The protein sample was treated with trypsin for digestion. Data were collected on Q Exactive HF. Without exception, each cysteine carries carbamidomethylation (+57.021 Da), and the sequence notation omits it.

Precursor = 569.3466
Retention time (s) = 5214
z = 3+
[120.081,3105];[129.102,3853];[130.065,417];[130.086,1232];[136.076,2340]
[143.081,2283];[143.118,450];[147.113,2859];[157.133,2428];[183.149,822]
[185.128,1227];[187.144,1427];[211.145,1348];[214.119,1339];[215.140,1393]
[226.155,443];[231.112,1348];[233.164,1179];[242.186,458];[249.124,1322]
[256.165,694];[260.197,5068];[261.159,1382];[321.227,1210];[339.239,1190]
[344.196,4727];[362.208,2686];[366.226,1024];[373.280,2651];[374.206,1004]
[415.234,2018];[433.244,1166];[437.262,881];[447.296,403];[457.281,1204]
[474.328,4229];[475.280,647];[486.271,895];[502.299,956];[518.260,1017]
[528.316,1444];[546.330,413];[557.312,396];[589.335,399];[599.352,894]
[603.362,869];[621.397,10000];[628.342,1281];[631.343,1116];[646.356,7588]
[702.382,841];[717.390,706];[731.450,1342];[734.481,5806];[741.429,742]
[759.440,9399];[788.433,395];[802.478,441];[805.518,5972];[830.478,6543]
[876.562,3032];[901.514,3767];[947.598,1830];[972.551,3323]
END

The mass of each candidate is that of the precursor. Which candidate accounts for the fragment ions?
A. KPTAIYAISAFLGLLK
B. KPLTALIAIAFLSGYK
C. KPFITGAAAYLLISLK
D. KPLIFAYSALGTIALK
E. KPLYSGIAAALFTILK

Answer: E
Totals of matched b and y ions: 6 for A, 4 for B, 3 for C, 4 for D and 19 for E.

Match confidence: almost certain, 99%
Fragment annotation: immonium F (120.081); y1-H2O (129.102); y1-NH3 (130.086); immonium Y (136.076); int. AA (143.081); y1 (147.113); int. IA-CO (157.133); int. PL-CO (183.149); int. IA (185.128); y3(2+) (187.144); int. PL (211.145); int. AAA (214.119); int. TI (215.140); b2 (226.155); int. FT-H2O (231.112); int. LF-CO (233.164); y2-H2O (242.186); int. FT (249.124); int. IAA (256.165); y2 (260.197); int. LF (261.159); b3-H2O (321.227); b3 (339.239); int. LFT-H2O (344.196); int. LFT (362.208); y3 (373.280); int. PLY (374.206); int. ALFT (433.244); y4 (474.328); b4 (502.299); int. PLYSG (518.260); b5 (589.335); y5 (621.397); b6-H2O (628.342); int. PLYSGI (631.343); b6 (646.356); a7 (731.450); y6 (734.481); b7-H2O (741.429); b7 (759.440); a8 (802.478); y7 (805.518); b8 (830.478); y8 (876.562); b9 (901.514); y9 (947.598); b10 (972.551)